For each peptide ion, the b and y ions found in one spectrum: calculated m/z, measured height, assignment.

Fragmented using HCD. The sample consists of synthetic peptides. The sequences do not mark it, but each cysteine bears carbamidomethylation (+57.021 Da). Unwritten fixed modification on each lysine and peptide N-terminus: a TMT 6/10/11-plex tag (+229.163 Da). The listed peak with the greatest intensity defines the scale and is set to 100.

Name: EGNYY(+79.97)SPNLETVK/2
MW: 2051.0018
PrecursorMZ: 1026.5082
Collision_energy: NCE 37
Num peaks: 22
359.213 42 b1
376.276 100 y1
416.234 18 b2
475.344 31 y2
530.277 42 b3
576.392 47 y3
693.341 32 b4
705.434 21 y4
818.518 10 y5
932.561 5 y6
936.370 22 b5
1023.402 22 b6
1029.614 36 y7
1116.646 14 y8
1120.455 1 b7
1234.498 10 b8
1347.582 4 b9
1359.676 3 y9
1476.625 6 b10
1522.739 2 y10
1676.741 2 b12
1693.804 3 y12

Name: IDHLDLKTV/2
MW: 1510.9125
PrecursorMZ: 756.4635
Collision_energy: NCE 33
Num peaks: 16
343.254 25 b1
458.281 100 b2
527.827 3 y7^2+
576.392 15 y3
585.340 5 y8^2+
595.340 21 b3
647.400 37 b7^2+
689.476 57 y4
697.924 23 b8^2+
708.424 16 b4
804.503 26 y5
823.451 52 b5
917.587 17 y6
936.535 5 b6
1054.646 51 y7
1169.673 21 y8

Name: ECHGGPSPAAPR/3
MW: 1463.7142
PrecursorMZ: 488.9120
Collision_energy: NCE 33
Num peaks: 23
175.119 10 y1
256.153 37 y5^2+
272.172 9 y2
328.655 51 b3^2+
343.209 7 y3
348.195 16 y7^2+
357.166 80 b4^2+
359.213 10 b1
385.676 89 b5^2+
414.246 13 y4
434.203 5 b6^2+
477.719 27 b7^2+
511.299 100 y5
519.243 26 b2
561.764 6 b9^2+
597.282 4 b10^2+
598.331 29 y6
656.302 20 b3
695.383 36 y7
713.324 8 b4
752.405 31 y8
770.345 24 b5
809.426 39 y9

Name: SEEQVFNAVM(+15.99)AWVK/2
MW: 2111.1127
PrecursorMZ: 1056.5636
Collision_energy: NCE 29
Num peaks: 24
317.202 7 b1
376.276 100 y1
446.245 19 b2
475.344 45 y2
575.287 36 b3
661.423 38 y3
703.346 41 b4
732.461 21 y4
802.414 70 b5
879.496 28 y5
949.483 40 b6
978.564 18 y6
1049.602 31 y7
1063.526 35 b7
1134.563 37 b8
1163.644 20 y8
1233.631 54 b9
1310.713 36 y9
1380.667 13 b10
1409.781 11 y10
1451.704 19 b11
1637.783 17 b12
1666.882 5 y12
1736.852 25 b13

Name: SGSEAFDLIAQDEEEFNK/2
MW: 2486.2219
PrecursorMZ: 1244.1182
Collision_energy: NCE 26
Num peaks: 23
317.202 9 b1
376.276 23 y1
461.256 8 b3
490.319 17 y2
590.298 34 b4
637.387 26 y3
661.335 24 b5
766.430 17 y4
808.404 22 b6
895.472 11 y5
923.431 100 b7
1024.515 46 y6
1036.515 31 b8
1139.542 15 y7
1149.599 52 b9
1220.636 20 b10
1267.600 18 y8
1338.637 41 y9
1348.695 9 b11
1451.722 9 y10
1463.722 16 b12
1564.806 17 y11
1679.833 4 y12

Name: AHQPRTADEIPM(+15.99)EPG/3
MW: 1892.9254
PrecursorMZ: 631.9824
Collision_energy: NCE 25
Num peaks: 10
173.092 50 y2
302.135 2 y3
546.223 19 y5
553.799 4 b8^2+
618.320 18 b9^2+
674.862 100 b10^2+
723.389 1 b11^2+
796.906 14 b12^2+
861.428 65 b13^2+
1348.717 1 b10

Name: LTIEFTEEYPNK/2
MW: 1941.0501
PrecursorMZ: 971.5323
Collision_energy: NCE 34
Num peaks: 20
343.254 52 b1
376.276 30 y1
444.302 45 b2
490.319 5 y2
557.386 23 b3
587.371 100 y3
686.429 34 b4
750.435 23 y4
833.497 12 b5
879.477 8 y5
934.545 7 b6
1008.520 6 y6
1063.587 7 b7
1109.568 7 y7
1192.630 14 b8
1256.636 6 y8
1355.693 7 b9
1385.679 4 y9
1498.763 1 y10
1599.810 1 y11

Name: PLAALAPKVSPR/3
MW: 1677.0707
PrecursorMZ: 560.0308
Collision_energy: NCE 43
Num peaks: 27
175.119 35 y1
272.172 24 y2
327.223 8 b1
359.204 15 y3
440.307 40 b2
456.795 30 y6^2+
458.272 11 y4
492.314 16 y7^2+
511.344 64 b3
548.856 9 y8^2+
582.381 100 b4
584.374 15 y9^2+
610.910 24 b8^2+
619.893 24 y10^2+
660.444 8 b9^2+
676.435 9 y11^2+
695.465 46 b5
703.960 6 b10^2+
752.487 7 b11^2+
766.502 27 b6
815.530 2 y5
912.583 40 y6
983.620 23 y7
1096.704 13 y8
1167.741 15 y9
1238.778 14 y10
1351.862 8 y11

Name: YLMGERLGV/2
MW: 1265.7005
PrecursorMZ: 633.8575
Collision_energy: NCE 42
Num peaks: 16
118.086 13 y1
175.108 25 y2
288.192 7 y3
393.234 100 b1
444.293 33 y4
490.265 29 b6^2+
506.318 80 b2
546.807 2 b7^2+
573.336 4 y5
575.318 2 b8^2+
630.357 15 y6
637.358 50 b3
694.380 37 b4
761.397 20 y7
823.422 29 b5
874.482 23 y8

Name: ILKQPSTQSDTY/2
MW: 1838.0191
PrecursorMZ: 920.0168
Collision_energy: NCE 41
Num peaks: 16
182.081 16 y1
283.129 14 y2
343.254 100 b1
456.338 66 b2
563.373 38 b6^2+
613.897 17 b7^2+
677.927 18 b8^2+
721.443 5 b9^2+
778.956 29 b10^2+
813.596 41 b3
829.480 2 b11^2+
898.379 5 y8
941.655 32 b4
1125.740 4 b6
1383.695 3 y10
1496.779 2 y11